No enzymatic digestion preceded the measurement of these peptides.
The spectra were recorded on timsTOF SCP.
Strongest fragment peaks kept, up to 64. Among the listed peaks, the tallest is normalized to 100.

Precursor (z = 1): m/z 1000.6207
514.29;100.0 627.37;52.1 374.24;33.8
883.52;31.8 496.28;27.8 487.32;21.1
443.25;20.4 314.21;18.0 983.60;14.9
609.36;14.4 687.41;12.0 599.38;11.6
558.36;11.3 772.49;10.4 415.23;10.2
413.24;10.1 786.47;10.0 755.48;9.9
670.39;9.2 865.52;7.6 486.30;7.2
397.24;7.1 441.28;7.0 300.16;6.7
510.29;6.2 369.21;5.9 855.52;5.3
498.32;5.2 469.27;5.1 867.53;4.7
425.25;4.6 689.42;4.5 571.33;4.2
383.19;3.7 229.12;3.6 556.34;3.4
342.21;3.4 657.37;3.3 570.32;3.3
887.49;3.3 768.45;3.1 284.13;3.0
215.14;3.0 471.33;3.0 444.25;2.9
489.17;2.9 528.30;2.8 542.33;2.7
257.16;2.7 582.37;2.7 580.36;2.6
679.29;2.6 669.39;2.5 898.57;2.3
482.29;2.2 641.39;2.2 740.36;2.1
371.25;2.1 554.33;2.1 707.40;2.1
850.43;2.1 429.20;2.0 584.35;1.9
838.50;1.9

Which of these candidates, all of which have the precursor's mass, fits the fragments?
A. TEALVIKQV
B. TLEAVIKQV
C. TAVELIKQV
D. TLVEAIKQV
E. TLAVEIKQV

Answer: D
Matched b and y ions: 7 for A, 9 for B, 6 for C, 12 for D and 8 for E.

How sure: confident, 99%
Labelled peaks:
mz,ion
215.14,b2
229.12,VE internal
257.16,KQ internal
300.16,VEA internal
314.21,b3
342.21,LVE internal
374.24,y3
413.24,LVEA internal
425.25,b4-H2O
441.28,AIKQ internal
443.25,b4
444.25,b4 isotope
486.30,a5
487.32,y4
496.28,b5-H2O
514.29,b5
558.36,y5
599.38,a6
609.36,b6-H2O
627.37,b6
669.39,y6-H2O
670.39,y6-NH3
687.41,y6
755.48,b7
768.45,y7-H2O
786.47,y7
855.52,a8
865.52,b8-H2O
883.52,b8
983.60,precursor-NH3